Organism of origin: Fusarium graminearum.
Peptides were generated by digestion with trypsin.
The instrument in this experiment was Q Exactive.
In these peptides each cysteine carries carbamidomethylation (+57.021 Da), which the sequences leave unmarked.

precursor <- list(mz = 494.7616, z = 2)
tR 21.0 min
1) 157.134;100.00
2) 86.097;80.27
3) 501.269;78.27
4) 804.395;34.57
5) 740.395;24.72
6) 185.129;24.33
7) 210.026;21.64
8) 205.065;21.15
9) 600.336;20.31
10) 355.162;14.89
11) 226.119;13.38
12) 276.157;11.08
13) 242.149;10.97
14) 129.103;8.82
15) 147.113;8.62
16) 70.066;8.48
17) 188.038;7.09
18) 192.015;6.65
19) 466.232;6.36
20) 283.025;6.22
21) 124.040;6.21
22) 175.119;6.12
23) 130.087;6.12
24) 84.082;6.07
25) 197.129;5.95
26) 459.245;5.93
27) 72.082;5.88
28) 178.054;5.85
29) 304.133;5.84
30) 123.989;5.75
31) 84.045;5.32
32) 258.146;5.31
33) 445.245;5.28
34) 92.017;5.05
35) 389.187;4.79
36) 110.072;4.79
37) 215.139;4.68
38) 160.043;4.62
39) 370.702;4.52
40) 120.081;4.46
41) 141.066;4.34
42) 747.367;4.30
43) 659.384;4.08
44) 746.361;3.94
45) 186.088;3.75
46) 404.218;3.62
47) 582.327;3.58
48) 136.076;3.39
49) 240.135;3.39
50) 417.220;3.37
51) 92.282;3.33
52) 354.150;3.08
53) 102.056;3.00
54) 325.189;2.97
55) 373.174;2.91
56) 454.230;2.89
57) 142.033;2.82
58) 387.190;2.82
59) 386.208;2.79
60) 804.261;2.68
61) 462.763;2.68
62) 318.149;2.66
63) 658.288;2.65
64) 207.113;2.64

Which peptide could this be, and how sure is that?
  ALGM[+15.9949]VPQEK (0.99)

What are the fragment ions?
  157.134 a2
  86.097 immonium L/I
  501.269 y4
  804.395 y7
  740.395 y7-CH4SO
  185.129 b2
  205.065 int. GM[+15.9949]
  600.336 y5
  355.162 int. PQE
  226.119 int. PQ
  276.157 y2
  242.149 b3
  129.103 y1-H2O
  147.113 y1
  70.066 immonium P
  130.087 y1-NH3
  84.082 immonium K-NH3
  197.129 int. VP
  459.245 y8^2
  72.082 immonium V
  304.133 int. GM[+15.9949]V
  84.045 immonium E-H2O
  258.146 y2-H2O
  389.187 b4
  747.367 y6
  404.218 y3
  582.327 y5-H2O
  417.220 int. LGM[+15.9949]V
  102.056 immonium E
  325.189 b4-CH4SO
  454.230 int. VPQE
  387.190 y3-NH3
  386.208 y3-H2O
  462.763 p-CH4SO^2
  318.149 int. LGM[+15.9949]

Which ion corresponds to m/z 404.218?
What appears at m/z 404.218 is y3, namely the last 3 residues (QEK), charge 1+.

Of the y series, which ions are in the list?
y1, y2, y3, y4, y5, y6, y7 and y8.

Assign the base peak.
The peak at m/z 157.134 comes from a2, that is, the first 2 residues (AL), charge 1+, minus CO.